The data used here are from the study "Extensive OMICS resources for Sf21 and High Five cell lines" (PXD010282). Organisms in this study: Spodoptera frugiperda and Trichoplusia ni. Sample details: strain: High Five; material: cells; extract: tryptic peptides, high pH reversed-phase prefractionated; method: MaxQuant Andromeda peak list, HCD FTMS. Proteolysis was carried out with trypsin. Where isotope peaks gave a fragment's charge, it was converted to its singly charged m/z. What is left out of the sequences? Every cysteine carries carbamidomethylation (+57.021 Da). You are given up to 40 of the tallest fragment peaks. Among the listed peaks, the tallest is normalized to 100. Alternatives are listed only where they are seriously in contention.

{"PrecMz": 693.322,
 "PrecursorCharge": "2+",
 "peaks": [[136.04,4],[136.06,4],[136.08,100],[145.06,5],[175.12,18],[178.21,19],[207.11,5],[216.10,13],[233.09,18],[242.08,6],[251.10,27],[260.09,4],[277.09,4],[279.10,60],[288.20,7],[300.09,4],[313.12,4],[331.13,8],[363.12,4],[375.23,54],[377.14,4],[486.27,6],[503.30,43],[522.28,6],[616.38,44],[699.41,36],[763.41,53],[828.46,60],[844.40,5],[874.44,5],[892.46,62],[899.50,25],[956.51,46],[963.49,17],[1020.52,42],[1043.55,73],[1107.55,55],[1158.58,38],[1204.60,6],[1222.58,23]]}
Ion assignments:
175.12 y1
288.20 y2
375.23 y3
503.30 y4
616.38 y5
763.41 y6
892.46 y7
963.49 y8
1020.52 y9
1107.55 y10
1222.58 y11
279.10 b2
486.27 y4-NH3
699.41 y6-CH4SO
828.46 y7-CH4SO
874.44 y7-H2O
899.50 y8-CH4SO
956.51 y9-CH4SO
1043.55 y10-CH4SO
1158.58 y11-CH4SO
251.10 a2
145.06 int(SG)
216.10 int(QS)
242.08 int(DSG-H2O)
260.09 int(DSG)
277.09 int(EM[Oxidation])
331.13 int(DSGA)
136.08 imm Y
Matches:
#1 YDSGAEM[Oxidation]LQSLR - 99%
Calculated monoisotopic mass: 1384.6293 Da
Matched intensity: 92%
Bonds covered: 11 of 11
Order not shown by the fragments: none